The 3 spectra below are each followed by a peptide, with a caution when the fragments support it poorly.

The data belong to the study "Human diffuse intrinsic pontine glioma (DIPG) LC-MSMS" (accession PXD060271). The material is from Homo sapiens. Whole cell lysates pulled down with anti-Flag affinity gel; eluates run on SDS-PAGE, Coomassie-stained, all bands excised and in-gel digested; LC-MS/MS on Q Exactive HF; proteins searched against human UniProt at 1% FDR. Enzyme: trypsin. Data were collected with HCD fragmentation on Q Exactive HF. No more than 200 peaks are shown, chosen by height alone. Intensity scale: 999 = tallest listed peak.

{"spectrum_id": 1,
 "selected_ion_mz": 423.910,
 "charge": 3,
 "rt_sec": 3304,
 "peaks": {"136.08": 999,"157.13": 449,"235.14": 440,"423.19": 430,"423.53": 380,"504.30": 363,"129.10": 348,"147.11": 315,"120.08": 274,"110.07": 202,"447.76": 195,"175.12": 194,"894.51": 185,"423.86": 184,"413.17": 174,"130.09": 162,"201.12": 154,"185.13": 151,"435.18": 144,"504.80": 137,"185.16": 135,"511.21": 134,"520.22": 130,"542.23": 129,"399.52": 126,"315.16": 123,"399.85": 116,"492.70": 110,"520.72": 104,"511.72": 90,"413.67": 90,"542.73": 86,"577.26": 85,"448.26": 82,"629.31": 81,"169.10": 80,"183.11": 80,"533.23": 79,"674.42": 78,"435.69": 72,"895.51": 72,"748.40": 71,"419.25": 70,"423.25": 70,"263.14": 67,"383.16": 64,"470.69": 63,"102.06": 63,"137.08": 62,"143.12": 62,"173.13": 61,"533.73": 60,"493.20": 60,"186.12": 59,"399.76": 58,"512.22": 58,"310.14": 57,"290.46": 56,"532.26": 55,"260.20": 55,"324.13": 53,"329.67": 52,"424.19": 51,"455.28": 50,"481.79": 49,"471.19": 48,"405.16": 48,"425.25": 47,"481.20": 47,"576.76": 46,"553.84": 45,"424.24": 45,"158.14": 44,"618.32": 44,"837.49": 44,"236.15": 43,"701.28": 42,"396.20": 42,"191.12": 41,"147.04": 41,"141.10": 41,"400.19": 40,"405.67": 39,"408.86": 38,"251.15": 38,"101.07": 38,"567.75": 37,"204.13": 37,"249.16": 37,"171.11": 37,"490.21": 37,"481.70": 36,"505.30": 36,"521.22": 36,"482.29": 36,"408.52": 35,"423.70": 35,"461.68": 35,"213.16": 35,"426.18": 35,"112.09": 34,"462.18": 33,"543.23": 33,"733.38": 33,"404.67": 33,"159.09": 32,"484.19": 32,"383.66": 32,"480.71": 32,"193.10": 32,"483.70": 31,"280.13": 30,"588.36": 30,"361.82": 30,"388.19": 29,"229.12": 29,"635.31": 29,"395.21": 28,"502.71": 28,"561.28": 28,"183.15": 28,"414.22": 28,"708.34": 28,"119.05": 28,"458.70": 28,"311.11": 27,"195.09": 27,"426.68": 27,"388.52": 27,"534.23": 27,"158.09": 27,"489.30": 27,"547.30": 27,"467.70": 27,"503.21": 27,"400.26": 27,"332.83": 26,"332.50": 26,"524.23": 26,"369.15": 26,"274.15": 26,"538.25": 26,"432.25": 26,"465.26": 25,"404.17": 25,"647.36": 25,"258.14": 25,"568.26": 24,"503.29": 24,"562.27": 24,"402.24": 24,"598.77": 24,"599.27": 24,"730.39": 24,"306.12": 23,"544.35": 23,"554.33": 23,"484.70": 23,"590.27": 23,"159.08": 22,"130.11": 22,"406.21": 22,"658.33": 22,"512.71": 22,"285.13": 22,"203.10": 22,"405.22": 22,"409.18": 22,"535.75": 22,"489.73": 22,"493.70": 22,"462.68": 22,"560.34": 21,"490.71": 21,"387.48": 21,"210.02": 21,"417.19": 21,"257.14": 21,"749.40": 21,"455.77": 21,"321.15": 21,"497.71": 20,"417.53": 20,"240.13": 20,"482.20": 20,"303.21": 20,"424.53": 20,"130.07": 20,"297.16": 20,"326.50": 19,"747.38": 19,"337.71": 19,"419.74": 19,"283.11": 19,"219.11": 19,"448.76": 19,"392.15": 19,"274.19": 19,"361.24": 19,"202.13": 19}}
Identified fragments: 101.07 is Q immonium | 129.10 is y1-H2O | 130.09 is y1-NH3 | 130.11 is y1-H2O isotope | 136.08 is Y immonium | 137.08 is Y immonium isotope | 147.11 is y1 | 235.14 is a2 | 236.15 is a2 isotope | 260.20 is y2 | 263.14 is b2 | 337.71 is y5 2+ | 361.24 is y3 | 419.25 is y6 2+ | 419.74 is y6 2+ isotope | 447.76 is y7 2+ | 448.26 is y7 2+ isotope | 448.76 is y7 2+ 2nd isotope | 489.30 is y4 | 504.30 is y8 2+ | 504.80 is y8 2+ isotope | 505.30 is y8 2+ 2nd isotope | 553.84 is y9 2+ | 674.42 is y5 | 837.49 is y6 | 894.51 is y7 | 895.51 is y7 isotope
ID: YVLGYK(cam)QTLK (confidence 90%)
Protein: Large ribosomal subunit protein eL30 (RPL30, P62888)

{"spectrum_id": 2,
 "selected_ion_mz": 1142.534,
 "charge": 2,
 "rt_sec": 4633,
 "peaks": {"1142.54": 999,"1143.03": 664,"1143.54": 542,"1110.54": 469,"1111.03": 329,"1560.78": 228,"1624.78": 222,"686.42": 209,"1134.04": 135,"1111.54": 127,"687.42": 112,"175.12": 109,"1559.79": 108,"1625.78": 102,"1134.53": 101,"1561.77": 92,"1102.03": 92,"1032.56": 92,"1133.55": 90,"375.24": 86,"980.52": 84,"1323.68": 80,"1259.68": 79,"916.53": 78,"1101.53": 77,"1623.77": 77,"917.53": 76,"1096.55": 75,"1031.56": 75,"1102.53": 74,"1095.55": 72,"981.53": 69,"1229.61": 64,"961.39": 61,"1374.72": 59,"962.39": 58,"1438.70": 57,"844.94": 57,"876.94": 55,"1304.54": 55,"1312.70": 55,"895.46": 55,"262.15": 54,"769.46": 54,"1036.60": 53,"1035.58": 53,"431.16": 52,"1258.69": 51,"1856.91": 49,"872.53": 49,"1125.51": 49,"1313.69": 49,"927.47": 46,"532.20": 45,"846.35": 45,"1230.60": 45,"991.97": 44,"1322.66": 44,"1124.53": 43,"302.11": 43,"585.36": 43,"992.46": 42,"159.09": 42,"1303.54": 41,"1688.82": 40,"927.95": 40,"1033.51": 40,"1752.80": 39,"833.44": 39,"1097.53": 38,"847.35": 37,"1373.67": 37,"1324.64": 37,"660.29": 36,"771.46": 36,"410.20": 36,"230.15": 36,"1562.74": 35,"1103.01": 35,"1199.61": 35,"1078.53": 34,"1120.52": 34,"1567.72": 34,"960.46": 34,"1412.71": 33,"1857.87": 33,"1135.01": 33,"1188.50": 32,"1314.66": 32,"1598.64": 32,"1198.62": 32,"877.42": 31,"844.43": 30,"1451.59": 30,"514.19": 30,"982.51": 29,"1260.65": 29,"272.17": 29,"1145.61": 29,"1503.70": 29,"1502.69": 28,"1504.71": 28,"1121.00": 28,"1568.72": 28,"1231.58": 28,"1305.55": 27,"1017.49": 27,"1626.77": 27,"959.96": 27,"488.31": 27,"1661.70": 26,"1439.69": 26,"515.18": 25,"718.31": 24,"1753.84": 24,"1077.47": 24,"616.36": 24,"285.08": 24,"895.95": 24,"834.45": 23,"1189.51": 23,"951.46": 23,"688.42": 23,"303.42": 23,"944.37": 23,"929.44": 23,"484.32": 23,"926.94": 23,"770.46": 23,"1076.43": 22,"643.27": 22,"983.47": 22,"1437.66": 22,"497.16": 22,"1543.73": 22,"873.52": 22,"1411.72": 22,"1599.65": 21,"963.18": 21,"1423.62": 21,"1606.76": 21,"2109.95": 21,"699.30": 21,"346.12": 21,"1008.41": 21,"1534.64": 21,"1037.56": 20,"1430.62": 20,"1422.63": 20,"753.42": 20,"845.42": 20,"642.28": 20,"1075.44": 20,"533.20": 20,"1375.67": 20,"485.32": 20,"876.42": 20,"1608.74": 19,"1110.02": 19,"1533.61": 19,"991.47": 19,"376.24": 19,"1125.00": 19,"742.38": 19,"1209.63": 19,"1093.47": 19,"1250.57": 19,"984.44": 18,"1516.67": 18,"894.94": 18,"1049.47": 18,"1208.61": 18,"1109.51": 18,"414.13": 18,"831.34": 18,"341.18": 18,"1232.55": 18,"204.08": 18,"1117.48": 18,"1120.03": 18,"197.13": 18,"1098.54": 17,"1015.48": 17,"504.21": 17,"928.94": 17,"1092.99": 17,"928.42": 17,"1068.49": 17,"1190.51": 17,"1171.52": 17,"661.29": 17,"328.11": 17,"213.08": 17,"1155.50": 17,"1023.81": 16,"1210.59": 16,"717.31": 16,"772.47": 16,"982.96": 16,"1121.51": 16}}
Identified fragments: 159.09 is W immonium | 175.12 is y1 | 262.15 is y2 | 302.11 is b2 | 346.12 is int. DET | 375.24 is y3 | 431.16 is b3 | 488.31 is y4 | 504.21 is a4 | 514.19 is b4-H2O | 532.20 is b4 | 533.20 is b4 isotope | 642.28 is b5-H2O | 643.27 is b5-NH3 | 660.29 is b5 | 661.29 is b5 isotope | 686.42 is y6 | 687.42 is y6 isotope | 688.42 is y6 2nd isotope | 699.30 is b6-H2O | 717.31 is b6 | 769.46 is y7-CH4SO | 833.44 is y7 | 834.45 is y7 isotope | 846.35 is b7 | 847.35 is b7 isotope | 876.94 is y15 2+ | 895.46 is y16-CH4SO 2+ | 895.95 is y16-CH4SO 2+ isotope | 927.47 is y16 2+ | 944.37 is b8-NH3 | 961.39 is b8 | 962.39 is b8 isotope | 980.52 is y8 | 981.53 is y8 isotope | 982.96 is y17-H2O 2+ | 983.47 is y17-NH3 2+ | 991.97 is y17 2+ | 992.46 is y17 2+ isotope | 1017.49 is y18-CH4SO 2+ | 1049.47 is y18 2+ | 1076.43 is b9 | 1078.53 is y9-NH3 | 1095.55 is y9 | 1096.55 is y9 isotope | 1134.04 is prec-NH3 2+ | 1134.53 is prec-NH3 2+ isotope | 1208.61 is y10 | 1304.54 is b11 | 1305.55 is b11 isotope | 1323.68 is y11 | 1438.70 is y12 | 1451.59 is b12 | 1534.64 is b13-CH4SO | 1567.72 is y13 | 1568.72 is y13 isotope | 1598.64 is b13 | 1599.65 is b13 isotope | 1606.76 is y14-H2O | 1624.78 is y14 | 1625.78 is y14 isotope | 1626.77 is y14 2nd isotope | 2109.95 is b18
ID: WDETKGEDN(deam)IDFM(ox)PTILSR (confidence 80%) or WDETKGEDNIDFM(ox)PTILSR with an M+1 precursor (confidence 10%)
Protein: DNA replication licensing factor MCM5 (MCM5, P33992)

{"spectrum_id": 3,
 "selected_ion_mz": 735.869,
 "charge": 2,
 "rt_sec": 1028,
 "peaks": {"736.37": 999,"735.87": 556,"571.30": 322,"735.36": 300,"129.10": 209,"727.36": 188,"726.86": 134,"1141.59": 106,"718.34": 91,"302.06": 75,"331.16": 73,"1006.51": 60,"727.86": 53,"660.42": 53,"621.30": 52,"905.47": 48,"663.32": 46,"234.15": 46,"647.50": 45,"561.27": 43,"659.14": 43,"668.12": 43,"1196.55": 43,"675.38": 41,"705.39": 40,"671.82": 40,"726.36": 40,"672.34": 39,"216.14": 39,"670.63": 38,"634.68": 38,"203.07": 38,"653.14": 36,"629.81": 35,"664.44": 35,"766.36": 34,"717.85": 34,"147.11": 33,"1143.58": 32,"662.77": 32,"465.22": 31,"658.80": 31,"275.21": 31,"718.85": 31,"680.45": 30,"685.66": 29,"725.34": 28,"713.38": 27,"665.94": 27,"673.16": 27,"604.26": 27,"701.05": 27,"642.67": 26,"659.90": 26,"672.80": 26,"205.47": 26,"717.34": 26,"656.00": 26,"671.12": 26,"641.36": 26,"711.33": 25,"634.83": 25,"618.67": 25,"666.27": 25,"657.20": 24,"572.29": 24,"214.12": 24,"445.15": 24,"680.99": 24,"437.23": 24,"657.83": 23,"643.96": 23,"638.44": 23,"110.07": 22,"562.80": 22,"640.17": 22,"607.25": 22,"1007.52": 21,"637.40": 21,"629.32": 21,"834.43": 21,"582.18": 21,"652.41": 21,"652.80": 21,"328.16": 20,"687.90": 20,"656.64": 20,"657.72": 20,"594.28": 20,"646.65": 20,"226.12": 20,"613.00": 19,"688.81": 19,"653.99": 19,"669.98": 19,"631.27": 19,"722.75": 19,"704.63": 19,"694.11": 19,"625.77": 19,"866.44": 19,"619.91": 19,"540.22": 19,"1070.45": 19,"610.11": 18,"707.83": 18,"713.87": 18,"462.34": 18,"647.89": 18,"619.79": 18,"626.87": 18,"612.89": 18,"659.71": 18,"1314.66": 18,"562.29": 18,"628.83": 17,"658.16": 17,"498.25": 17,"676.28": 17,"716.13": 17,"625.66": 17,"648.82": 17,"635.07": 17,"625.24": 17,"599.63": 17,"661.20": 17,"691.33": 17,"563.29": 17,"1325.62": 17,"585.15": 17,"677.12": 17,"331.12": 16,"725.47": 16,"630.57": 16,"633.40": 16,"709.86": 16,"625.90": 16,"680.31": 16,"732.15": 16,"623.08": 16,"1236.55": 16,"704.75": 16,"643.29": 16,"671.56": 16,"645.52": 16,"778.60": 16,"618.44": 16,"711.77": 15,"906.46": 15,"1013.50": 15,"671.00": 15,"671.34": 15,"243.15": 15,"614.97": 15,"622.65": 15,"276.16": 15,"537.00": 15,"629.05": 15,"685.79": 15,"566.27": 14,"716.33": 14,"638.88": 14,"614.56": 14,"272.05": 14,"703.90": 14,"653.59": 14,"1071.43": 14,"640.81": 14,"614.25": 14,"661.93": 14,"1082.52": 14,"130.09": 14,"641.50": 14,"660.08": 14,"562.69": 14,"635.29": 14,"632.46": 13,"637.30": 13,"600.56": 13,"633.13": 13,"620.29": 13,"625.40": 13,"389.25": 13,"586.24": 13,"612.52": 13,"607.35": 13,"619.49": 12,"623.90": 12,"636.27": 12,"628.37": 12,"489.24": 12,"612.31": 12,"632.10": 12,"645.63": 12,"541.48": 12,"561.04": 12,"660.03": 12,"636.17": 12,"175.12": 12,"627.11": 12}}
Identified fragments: 110.07 is H immonium | 129.10 is a1 | 130.09 is y1-NH3 | 147.11 is y1 | 214.12 is b2 | 275.21 is y2 | 328.16 is b3 | 389.25 is y3 | 437.23 is a4 | 465.22 is b4 | 566.27 is b5 | 629.32 is y12 2+ | 637.30 is b6 | 648.82 is y13-H2O 2+ | 657.83 is y13 2+ | 705.39 is y7 | 726.86 is prec-H2O 2+ | 727.36 is prec-NH3 2+ | 727.86 is prec-NH3 2+ isotope | 766.36 is b7 | 834.43 is y8 | 905.47 is y9 | 1006.51 is y10 | 1007.52 is y10 isotope | 1143.58 is y11 | 1196.55 is b12 | 1314.66 is y13
ID: (cam)-VGNHTAEGTGTNKK (confidence 80%)